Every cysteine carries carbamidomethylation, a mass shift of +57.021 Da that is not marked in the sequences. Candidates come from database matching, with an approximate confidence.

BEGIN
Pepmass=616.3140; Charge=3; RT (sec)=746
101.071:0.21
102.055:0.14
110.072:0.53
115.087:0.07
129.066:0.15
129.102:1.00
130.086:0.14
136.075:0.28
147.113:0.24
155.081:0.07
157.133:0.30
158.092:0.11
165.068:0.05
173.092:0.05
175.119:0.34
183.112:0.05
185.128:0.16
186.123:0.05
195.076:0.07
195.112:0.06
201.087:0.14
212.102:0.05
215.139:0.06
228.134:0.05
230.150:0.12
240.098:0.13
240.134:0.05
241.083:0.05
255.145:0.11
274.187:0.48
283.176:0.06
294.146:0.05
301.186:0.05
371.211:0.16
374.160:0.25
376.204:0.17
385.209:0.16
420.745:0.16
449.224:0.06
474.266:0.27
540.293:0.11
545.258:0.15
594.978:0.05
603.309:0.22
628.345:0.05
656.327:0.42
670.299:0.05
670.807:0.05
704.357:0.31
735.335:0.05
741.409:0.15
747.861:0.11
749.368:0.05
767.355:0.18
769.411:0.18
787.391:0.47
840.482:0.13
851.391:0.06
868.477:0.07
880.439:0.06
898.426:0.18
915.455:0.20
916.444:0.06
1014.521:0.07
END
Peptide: GCRPGKIVQM(+15.99)TEAEVR
Match probability: 99%
Lower-ranked matches: -
Modifications: oxidation on M10; Source protein: Serine/threonine-protein phosphatase PP1-beta catalytic subunit (PPP1CB, P62140); Taxon: Homo sapiens
Peak identities: y1 175.12, y2 274.19, y4 474.27, y5 603.31, y6 704.36, y7 851.39, b3 374.16, b6 656.33, b7 769.41, b7^2 385.21, b8 868.48, y1-NH3 158.09, y7-CH4SO 787.39, y8-CH4SO 915.46, y9-CH4SO 1014.52, b7-H2O^2 376.20, a8 840.48, parent-CH4SO^3 594.98, int PGK 283.18, Imm-Q 101.07, Imm-E 102.06

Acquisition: The sample analysed here came from Homo sapiens. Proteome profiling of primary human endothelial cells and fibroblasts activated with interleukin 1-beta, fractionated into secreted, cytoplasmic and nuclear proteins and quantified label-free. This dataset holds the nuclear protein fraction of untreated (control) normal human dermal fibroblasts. Digestion enzyme: trypsin. Fragmentation used: HCD.